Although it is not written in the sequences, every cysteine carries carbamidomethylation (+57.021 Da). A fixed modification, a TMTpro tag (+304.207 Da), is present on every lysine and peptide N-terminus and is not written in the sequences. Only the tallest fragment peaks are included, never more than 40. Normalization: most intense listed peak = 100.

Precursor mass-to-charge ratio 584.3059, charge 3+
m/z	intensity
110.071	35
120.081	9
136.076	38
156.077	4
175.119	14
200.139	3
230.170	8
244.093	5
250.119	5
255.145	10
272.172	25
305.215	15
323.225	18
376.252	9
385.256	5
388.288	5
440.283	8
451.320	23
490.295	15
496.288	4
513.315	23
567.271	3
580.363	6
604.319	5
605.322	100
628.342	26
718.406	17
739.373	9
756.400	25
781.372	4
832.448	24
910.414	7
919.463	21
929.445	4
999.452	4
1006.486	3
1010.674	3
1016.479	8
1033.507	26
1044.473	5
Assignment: ANDINYQDQIPR, 99%
Modified residues: only the fixed ones; Calculated monoisotopic mass: 1749.8971 Da; Precursor error: -0.7 ppm; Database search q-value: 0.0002; Protein: Protein fem-1 homolog B (Fem1b, P0C6P7); Location: 607-618; Organism: Rattus norvegicus; Stretches of unproven order: none
Explained peaks:
175.119: y1
272.172: y2
385.256: y3
513.315: y4
628.342: y5
756.400: y6
919.463: y7
1033.507: y8
376.252: b1
490.295: b2
605.322: b3
718.406: b4
832.448: b5
255.145: y2-NH3
496.288: y4-NH3
739.373: y6-NH3
1016.479: y8-NH3
244.093: internal-QD
136.076: immonium Y
305.215: intact tag

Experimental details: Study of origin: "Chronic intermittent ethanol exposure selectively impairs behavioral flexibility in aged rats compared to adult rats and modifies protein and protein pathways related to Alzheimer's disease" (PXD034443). The material is from Rattus norvegicus. Sample details: material: hippocampus; time: young adult (8 weeks old at start); tmt mix: ethanol gavage and water gavage rats; fraction: 14. Protease for the digest: trypsin. Spectrometer: Q Exactive HF.